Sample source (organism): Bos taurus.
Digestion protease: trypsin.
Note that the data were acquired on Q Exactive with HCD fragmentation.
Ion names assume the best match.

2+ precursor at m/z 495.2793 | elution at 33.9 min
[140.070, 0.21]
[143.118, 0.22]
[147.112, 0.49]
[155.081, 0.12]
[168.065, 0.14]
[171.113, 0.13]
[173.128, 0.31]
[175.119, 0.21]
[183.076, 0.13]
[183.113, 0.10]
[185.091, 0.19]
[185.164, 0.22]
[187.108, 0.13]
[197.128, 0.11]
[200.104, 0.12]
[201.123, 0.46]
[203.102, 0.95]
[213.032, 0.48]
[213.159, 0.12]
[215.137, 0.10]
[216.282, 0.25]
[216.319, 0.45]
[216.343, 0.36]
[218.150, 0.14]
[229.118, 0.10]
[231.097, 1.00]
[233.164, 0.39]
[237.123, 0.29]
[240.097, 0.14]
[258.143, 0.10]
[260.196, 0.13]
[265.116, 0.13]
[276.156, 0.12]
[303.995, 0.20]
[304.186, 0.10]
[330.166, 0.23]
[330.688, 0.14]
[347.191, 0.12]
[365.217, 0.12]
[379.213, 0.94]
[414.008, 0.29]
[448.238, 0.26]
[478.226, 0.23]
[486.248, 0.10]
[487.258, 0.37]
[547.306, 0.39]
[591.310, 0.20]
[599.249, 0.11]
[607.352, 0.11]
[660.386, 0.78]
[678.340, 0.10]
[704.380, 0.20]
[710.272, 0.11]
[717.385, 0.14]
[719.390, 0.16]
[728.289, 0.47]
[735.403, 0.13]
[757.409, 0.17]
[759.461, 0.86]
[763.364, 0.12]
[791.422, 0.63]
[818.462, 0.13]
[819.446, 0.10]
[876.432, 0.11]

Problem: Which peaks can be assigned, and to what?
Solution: 147.11 -> y1, 203.10 -> a2, 231.10 -> b2, 258.14 -> y2-H2O, 276.16 -> y2, 330.17 -> b3, 347.19 -> y3, 448.24 -> y4, 547.31 -> y5, 660.39 -> y6, 759.46 -> y7

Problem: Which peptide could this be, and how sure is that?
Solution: TEVLVTAEK (99%)

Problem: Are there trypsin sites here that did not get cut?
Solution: Zero missed sites.

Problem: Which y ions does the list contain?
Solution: y1, y2, y3, y4, y5, y6 and y7.

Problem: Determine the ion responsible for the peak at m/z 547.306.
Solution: The peak at m/z 547.306 is the ion y5, which here means the last 5 residues (VTAEK), charge 1+.